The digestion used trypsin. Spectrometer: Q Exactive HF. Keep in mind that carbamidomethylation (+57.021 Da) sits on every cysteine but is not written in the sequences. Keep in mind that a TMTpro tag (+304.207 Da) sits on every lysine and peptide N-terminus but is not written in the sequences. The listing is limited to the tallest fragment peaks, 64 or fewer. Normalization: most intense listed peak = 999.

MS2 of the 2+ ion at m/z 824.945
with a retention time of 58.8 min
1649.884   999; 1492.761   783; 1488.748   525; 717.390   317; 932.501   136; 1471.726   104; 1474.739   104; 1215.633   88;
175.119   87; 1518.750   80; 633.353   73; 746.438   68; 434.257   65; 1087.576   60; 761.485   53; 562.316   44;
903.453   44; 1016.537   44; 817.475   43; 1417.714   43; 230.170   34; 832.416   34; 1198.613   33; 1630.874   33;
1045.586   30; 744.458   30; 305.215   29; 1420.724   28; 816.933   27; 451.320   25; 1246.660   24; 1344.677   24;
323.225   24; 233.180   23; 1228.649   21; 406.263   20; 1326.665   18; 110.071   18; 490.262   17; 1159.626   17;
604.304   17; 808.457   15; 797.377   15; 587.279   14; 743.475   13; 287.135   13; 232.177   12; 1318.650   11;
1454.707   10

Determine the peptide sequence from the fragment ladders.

Precursor neutral mass is 1647.875 Da (m/z 824.945, charge state 2+).

y ladder, read from the C-terminal end, beginning with water plus a proton (19.018):
y1 175.119: +156.101 = R
y ion 490.262: +315.143 = a stretch that the mass alone does not identify
y ion 604.304: +114.042 = N
y ion 717.390: +113.086 = L/I
y ion 832.416: +115.026 = D
y ion 903.453: +71.037 = A
y ion 1016.537: +113.084 = L/I
y ion 1087.576: +71.039 = A
y ion 1215.633: +128.057 = Q
Gap between the last y ion and the whole peptide (MH+): 433.25 = E with the terminal +304.21

Reading from the N-terminal end, the b series starts at a proton (1.007):
b1 434.257: +433.250 = E with the terminal +304.21
b2 562.316: +128.059 = Q
b3 633.353: +71.037 = A
b4 746.438: +113.085 = L/I
b5 817.475: +71.037 = A
b6 932.501: +115.026 = D
b7 1045.586: +113.085 = L/I
b8 1159.626: +114.040 = N
b9 1246.660: +87.034 = S
MH+ less water exceeds the last b ion by 384.21, corresponding to a stretch that the mass alone does not identify

From b 1246.660, y 175.119 and the neutral mass: 228.11 = a gap (could be D + L/I, or E + V, or M + P, in either order)

The steps fix EQALADLNS[gap 228.11]R, where a mass stands for residues that they leave open. I and L are not distinguished.

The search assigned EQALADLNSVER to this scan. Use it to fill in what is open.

The gap of 228.11 is VE, calculated 228.111.
Calculated mass 1647.875 Da; observed 1647.875 Da.

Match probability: 0.99
Fragment matches:
mz,ion
175.119,y1
490.262,y4
604.304,y5
717.390,y6
832.416,y7
903.453,y8
1016.537,y9
1087.576,y10
1215.633,y11
434.257,b1
562.316,b2
633.353,b3
746.438,b4
817.475,b5
932.501,b6
1045.586,b7
1159.626,b8
1246.660,b9
287.135,y2-NH3
587.279,y5-NH3
1198.613,y11-NH3
1228.649,b9-H2O
406.263,a1
305.215,tag ion